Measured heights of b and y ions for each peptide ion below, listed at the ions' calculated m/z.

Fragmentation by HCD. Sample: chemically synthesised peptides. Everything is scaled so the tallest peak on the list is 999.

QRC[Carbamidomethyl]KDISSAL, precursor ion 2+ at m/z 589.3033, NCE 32
132.102|336 [y1]
203.139|385 [y2]
285.167|70 [b2]
290.171|74 [y3]
344.663|400 [b5++]
377.203|100 [y4]
401.205|185 [b6++]
444.721|283 [b7++]
488.237|272 [b8++]
523.756|402 [b9++]
573.293|173 [b4]
688.320|999 [b5]
801.404|387 [b6]
888.436|243 [b7]
975.468|139 [b8]
1046.505|80 [b9]

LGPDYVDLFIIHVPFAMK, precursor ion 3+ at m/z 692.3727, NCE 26
147.113|91 [y1]
171.113|118 [b2]
278.153|57 [y2]
349.190|25 [y3]
383.193|59 [b4]
415.223|145 [y7++]
471.765|71 [y8++]
496.259|14 [y4]
528.307|48 [y9++]
546.256|47 [b5]
593.312|364 [y5]
601.841|80 [y10++]
645.324|24 [b6]
658.383|136 [y11++]
692.369|999 [b12++]
715.897|330 [y12++]
741.903|20 [b13++]
760.351|40 [b7]
765.431|450 [y13++]
829.439|295 [y7]
846.963|410 [y14++]
873.435|33 [b8]
904.476|369 [y15++]
942.523|188 [y8]
953.003|264 [y16++]
981.513|489 [y17++]
1020.504|55 [b9]
1055.607|105 [y9]
1133.588|35 [b10]
1202.675|70 [y10]
1430.786|34 [y12]

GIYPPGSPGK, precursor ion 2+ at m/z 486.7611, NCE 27
147.113|29 [y1]
171.113|87 [b2]
204.134|7 [y2]
271.650|31 [y6++]
301.187|32 [y3]
320.177|411 [y7++]
334.176|96 [b3]
388.219|7 [y4]
401.708|222 [y8++]
431.229|14 [b4]
445.241|16 [y5]
542.293|337 [y6]
639.346|999 [y7]
672.335|8 [b7]
802.409|194 [y8]